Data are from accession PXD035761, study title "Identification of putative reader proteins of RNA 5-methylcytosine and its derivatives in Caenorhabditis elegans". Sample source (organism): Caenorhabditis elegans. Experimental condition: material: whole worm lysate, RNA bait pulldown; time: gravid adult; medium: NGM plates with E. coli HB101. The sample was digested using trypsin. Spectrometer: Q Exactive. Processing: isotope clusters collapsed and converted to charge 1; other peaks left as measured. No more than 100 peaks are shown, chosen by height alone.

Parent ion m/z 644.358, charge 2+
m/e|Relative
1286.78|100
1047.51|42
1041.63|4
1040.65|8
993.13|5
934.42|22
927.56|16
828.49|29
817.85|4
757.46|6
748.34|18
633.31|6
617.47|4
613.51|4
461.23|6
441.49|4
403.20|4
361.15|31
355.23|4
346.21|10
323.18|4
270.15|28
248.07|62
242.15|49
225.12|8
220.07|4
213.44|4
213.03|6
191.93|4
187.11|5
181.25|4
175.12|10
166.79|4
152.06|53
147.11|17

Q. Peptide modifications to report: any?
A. Yes (carbamidomethylation on C2).

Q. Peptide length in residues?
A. It has 12 residues.

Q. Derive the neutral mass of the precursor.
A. A neutral mass of 1286.701 Da follows from (m/z − 1.00728) × 2.

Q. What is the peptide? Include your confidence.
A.
1) SC[Carbamidomethyl]LVAANIIAQK - 0.99

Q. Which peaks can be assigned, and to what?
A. 248.07 [b2], 242.15 [VAA internal], 361.15 [b3], 828.49 [y8], 147.11 [y1], 927.56 [y9], 346.21 [y3], 1040.65 [y10], 757.46 [y7], 355.23 [LVAA internal], 220.07 [a2]

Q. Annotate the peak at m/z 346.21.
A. What appears at m/z 346.21 is y3, namely the last 3 residues (AQK), charge 1+.

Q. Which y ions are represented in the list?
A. y1, y3, y7, y8, y9 and y10.